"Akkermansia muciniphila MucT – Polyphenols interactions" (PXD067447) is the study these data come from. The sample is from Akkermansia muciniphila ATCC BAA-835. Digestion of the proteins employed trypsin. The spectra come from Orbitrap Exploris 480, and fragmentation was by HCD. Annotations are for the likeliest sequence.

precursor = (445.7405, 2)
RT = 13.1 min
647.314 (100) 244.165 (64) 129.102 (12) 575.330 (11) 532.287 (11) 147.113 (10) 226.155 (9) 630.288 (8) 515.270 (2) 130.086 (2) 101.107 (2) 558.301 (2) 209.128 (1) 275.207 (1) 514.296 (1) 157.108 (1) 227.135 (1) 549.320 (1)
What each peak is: 147.11 = y1+ +K, 244.17 = y2+ +P, 532.29 = b4+, 647.31 = b5+ +D, 129.10 = y1-H2O+, 130.09 = y1-NH3+, 226.16 = y2-H2O+, 227.14 = y2-NH3+, 515.27 = b4-NH3+, 630.29 = b5-NH3+, 101.11 = K immonium
Best hit: RLFDDPK
Estimated probability: 99%
Runners-up: nothing close
Modifications: none
Molecular formula: C40H63N11O12
Error: +0.8 ppm
Share of listed intensity explained: 92%
Protein match: DNA-directed RNA polymerase subunit beta (rpoB, B2UQY2)
Residues: 319-325
Protein's organism: Akkermansia muciniphila
Residues the ladder does not order: R1-D4